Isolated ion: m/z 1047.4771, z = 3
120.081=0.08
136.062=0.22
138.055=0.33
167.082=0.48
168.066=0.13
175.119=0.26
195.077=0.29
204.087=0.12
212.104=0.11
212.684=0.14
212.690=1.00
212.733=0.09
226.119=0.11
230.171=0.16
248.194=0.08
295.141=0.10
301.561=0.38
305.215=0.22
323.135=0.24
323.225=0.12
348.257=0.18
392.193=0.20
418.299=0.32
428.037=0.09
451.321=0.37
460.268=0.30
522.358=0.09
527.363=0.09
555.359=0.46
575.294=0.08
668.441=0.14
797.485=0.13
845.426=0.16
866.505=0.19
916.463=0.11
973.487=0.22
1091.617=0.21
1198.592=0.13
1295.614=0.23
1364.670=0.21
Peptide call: (tmtpro)-LHLES(ph)PQPS(ph)PQPS(ph)PQGAGNVDVWR (very strong)
Modified residues: a TMTpro tag on the N-terminus, phosphorylation on S5, phosphorylation on S9 and phosphorylation on S13
Chemical formula: C122[13C]7H202N35[15N]2O48P3
Explained intensity: 38%
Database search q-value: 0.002
From protein: Cdc42 effector protein 2 (Cdc42ep2, Q8JZX9)
Position in protein: 133-156
Organism: Mus musculus
Measured neutral mass: 3139.409 Da
Stretches of unproven order: S5-S13, P14-Q15, G18-V20, V22-W23
Fragment matches: 175.119 [y1+ +R], 460.268 [y3+ +VW], 575.294 [y4+ +D], 845.426 [y7+ +GNV], 916.463 [y8+ +A], 973.487 [y9+ +G], 1198.592 [y11+ +PQ], 418.299 [b1+ +(tmtpro)-L], 555.359 [b2+ +H], 668.441 [b3+ +L], 797.485 [b4+ +E], 1364.670 [y13-H3PO4+], 866.505 [b5-H3PO4+], 1091.617 [b7-H3PO4+], 527.363 [a2+], 305.215 [whole tag]

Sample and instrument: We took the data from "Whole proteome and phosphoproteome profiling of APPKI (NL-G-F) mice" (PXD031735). The origin of the sample is Mus musculus. Brain proteome and phosphoproteome of APP knock-in (NL-G-F) mice were profiled with TMT labelling and compared with wild type controls to understand molecular changes in amyloid pathology. Recorded for this sample: material: brain. Cleaved with trypsin. Mass spectrometer: Q Exactive HF. Fragmentation method: HCD.